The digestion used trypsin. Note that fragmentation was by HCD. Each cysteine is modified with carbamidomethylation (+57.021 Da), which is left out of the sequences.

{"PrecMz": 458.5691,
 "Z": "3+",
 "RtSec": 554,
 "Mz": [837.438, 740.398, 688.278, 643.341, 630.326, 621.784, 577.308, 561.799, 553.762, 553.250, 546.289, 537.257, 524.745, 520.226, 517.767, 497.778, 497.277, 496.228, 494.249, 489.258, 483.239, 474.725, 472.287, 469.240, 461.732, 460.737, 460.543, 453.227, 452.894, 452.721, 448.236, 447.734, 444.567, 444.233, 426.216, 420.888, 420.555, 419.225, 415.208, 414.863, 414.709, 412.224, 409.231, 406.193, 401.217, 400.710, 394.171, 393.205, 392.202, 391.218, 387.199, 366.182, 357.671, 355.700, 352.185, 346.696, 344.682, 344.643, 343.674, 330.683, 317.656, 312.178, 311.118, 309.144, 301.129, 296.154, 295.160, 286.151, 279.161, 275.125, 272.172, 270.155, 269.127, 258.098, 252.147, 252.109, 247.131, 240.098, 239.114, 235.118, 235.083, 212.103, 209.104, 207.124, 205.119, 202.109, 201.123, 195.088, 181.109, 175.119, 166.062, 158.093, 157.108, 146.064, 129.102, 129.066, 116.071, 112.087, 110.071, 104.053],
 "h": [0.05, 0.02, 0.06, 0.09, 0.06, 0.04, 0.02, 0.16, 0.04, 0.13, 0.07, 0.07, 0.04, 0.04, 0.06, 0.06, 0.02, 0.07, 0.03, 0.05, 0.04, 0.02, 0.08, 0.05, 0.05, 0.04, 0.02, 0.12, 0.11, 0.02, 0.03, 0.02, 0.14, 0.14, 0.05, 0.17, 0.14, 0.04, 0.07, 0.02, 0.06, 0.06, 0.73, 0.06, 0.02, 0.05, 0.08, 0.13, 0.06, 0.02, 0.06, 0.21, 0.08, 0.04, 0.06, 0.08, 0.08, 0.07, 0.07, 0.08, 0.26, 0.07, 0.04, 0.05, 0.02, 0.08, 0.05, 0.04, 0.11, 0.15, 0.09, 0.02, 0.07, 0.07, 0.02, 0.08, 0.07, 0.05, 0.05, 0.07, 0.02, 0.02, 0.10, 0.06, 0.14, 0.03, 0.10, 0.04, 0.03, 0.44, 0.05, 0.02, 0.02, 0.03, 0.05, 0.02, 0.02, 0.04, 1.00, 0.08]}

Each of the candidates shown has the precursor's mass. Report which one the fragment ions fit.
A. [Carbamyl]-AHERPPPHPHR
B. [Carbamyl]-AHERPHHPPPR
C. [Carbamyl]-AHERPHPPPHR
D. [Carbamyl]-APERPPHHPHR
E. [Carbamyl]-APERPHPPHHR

[Carbamyl]-AHERPPPHPHR, option A. Ion matches (b and y): 18 for A, 12 for B, 15 for C, 9 for D and 8 for E.

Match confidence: very strong, 99%
Peak assignments: 110.071 imm. H, 112.087 imm. R-NH3, 157.108 y1-H2O, 158.093 y1-NH3, 175.119 y1, 205.119 y3++, 207.124 PH-CO internal, 235.118 PH internal, 252.109 b2, 269.127 b4++, 286.151 ER internal, 309.144 b5-NH3++, 312.178 y2, 317.656 b5++, 357.671 b6-NH3++, 366.182 b6++, 391.218 y3-H2O, 392.202 y3-NH3, 406.193 b7-NH3++, 409.231 y3, 414.709 b7++, 419.225 y7++, 420.555 y10+++, 420.888 y10+++ isotope, 452.894 prec-NH3+++, 453.227 prec-NH3+++ isotope, 474.725 b8-NH3++, 483.239 b8++, 497.277 y8++, 520.226 b4-NH3, 537.257 b4, 546.289 y4, 561.799 y9++, 630.326 y10++, 643.341 y5, 740.398 y6